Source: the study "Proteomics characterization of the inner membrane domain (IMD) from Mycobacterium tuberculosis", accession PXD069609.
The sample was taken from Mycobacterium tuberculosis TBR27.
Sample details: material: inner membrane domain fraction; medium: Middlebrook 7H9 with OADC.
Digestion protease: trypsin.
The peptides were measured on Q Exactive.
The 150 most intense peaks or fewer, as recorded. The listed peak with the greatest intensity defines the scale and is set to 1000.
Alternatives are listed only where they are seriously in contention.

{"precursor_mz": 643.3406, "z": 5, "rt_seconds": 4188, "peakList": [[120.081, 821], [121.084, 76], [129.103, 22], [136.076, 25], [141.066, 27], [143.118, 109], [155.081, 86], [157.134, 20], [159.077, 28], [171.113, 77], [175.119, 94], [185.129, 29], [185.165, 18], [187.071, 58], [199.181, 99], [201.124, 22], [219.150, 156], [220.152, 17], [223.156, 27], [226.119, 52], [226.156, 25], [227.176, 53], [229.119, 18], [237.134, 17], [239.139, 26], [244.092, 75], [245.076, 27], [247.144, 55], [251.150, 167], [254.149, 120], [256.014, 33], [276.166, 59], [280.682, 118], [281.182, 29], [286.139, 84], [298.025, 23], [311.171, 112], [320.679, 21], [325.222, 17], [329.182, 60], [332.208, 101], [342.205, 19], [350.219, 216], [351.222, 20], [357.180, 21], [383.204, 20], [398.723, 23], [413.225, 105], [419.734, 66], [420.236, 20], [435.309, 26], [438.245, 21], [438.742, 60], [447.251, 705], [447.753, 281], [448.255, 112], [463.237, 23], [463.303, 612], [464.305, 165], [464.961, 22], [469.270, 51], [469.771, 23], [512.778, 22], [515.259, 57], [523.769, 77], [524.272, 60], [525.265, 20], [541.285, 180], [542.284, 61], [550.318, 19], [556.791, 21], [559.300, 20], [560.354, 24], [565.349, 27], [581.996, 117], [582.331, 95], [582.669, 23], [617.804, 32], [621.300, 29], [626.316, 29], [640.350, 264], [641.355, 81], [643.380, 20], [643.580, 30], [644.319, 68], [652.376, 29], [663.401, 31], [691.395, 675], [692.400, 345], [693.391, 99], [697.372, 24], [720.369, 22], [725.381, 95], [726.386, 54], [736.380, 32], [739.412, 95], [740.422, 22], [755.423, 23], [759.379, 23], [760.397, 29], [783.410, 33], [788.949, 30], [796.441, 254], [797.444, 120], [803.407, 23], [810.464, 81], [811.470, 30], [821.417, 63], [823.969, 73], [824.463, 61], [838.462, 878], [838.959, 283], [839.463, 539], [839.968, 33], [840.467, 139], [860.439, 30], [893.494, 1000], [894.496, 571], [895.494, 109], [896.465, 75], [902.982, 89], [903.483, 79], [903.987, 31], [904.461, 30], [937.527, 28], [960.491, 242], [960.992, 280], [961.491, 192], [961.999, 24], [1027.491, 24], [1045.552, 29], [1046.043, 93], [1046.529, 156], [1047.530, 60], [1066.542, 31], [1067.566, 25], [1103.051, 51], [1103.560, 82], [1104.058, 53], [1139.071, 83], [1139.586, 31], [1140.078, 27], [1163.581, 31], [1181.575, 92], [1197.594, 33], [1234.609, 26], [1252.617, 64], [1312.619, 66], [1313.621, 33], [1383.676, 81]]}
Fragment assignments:
175.12,y1+
276.17,y2+
413.23,y3+
541.29,y4+
640.35,y5+
320.68,y5++
739.41,y6+
247.14,y6+++
796.44,y7+
398.72,y7++
893.49,y8+
447.25,y8++
512.78,y9++
559.30,y15+++
902.98,y16++
960.49,y17++
1045.55,y19++
697.37,y19+++
1103.05,y20++
759.38,y21+++
251.15,b2+
350.22,b3+
463.30,b4+
560.35,b5+
280.68,b5++
691.40,b6+
838.46,b7+
419.73,b7++
937.53,b8+
469.27,b8++
438.25,y8-H2O++
438.74,y8-NH3++
332.21,b3-H2O+
223.16,a2+
435.31,a4+
663.40,a6+
810.46,a7+
143.12,internal VA-CO
155.08,internal PG
159.08,internal AD-CO
171.11,internal VA
187.07,internal AD
201.12,internal ID-CO
229.12,internal ID
244.09,internal ADG
245.08,internal DE
254.15,internal PGV
286.14,internal VAD
357.18,internal ADGI
383.20,internal EPR
464.31,internal PRPI
565.35,internal PRPIT
652.38,internal PRPITS
120.08,immonium F
121.08,immonium F iso1
281.18,b5++ iso1
351.22,b3+ iso1
420.24,b7++ iso1
447.75,y8++ iso1
448.26,y8++ iso2
469.77,b8++ iso1
542.28,y4+ iso1
641.36,y5+ iso1
692.40,b6+ iso1
740.42,y6+ iso1
797.44,y7+ iso1
811.47,a7+ iso1
839.46,b7+ iso1
840.47,b7+ iso2
894.50,y8+ iso1
895.49,y8+ iso2
903.48,y16++ iso1
903.99,y16++ iso2
960.99,y17++ iso1
961.49,y17++ iso2
962.00,y17++ iso3
1103.56,y20++ iso1
1104.06,y20++ iso2
Best candidate: HLVLPMFVADGIDEPRPITSMPGVVQHTR (high)
Modified residues: none
Calculated mass: 3211.6634 Da
Precursor error: +1.0 ppm
Matched intensity: 76%
Bond coverage: 21 of 28
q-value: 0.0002